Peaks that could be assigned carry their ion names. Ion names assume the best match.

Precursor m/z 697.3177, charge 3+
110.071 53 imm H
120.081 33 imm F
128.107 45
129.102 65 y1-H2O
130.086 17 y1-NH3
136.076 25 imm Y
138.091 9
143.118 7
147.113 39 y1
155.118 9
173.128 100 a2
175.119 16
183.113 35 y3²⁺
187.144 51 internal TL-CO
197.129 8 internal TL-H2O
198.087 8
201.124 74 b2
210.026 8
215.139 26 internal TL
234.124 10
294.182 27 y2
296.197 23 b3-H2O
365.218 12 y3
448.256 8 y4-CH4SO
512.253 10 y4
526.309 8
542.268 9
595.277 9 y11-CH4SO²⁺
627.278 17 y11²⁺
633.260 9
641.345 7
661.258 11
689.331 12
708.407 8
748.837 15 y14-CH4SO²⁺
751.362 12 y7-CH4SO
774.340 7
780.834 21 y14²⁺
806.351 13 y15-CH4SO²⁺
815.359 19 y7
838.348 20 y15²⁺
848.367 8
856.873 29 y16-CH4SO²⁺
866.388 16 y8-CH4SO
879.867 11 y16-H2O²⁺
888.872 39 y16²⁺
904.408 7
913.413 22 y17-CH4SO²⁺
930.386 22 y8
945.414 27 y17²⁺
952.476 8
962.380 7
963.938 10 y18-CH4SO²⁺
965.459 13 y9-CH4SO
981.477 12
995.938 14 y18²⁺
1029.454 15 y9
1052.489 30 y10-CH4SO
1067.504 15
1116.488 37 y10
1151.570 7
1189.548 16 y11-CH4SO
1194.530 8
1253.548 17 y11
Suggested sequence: VTLTDGSYHSVDSSEM[Oxidation]AFK, probability 99%
PTMs: oxidation on M16; Precursor mass error: +0.1 ppm; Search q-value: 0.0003; Observed mass: 2088.931 Da

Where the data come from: Protein digestion was performed with trypsin. Instrument = Orbitrap Exploris 480; fragmentation = HCD.